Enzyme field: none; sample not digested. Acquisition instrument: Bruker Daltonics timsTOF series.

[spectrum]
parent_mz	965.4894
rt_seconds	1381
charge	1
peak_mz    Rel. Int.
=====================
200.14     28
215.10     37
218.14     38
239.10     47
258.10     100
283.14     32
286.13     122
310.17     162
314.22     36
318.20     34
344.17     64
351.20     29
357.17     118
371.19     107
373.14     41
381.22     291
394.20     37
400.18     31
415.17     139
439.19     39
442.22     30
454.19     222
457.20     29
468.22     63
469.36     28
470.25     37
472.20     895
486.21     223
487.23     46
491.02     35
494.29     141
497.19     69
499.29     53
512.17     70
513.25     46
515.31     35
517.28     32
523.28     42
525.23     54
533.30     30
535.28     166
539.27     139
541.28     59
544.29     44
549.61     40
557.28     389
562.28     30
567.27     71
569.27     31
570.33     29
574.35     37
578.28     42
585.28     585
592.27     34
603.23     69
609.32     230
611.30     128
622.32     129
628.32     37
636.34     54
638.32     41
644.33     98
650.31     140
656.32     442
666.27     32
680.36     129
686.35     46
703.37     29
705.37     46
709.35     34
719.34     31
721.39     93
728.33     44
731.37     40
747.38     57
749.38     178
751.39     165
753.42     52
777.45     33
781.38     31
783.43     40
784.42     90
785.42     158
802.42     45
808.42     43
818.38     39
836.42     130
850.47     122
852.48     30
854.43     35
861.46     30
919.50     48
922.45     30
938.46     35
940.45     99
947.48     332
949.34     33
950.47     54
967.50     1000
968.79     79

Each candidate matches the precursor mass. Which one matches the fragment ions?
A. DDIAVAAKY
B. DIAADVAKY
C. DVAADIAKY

The answer is C. For the b and y ions, the match counts are 7 for A, 8 for B and 14 for C.

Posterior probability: 0.99
Peaks accounted for:
* 472.20 = b5
* 585.28 = b6
* 656.32 = b7
* 947.48 = prec-H2O
* 381.22 = y3
* 609.32 = y5
* 454.19 = b5-H2O
* 751.39 = y7
* 310.17 = y2
* 494.29 = y4
* 680.36 = y6
* 286.13 = b3
* 850.47 = y8
* 357.17 = b4
* 371.19 = int. AADI
* 258.10 = int. AAD
* 784.42 = b8
* 567.27 = b6-H2O
* 638.32 = b7-H2O
* 215.10 = b2
* 628.32 = a7
* 592.27 = y5-NH3
* 200.14 = int. AK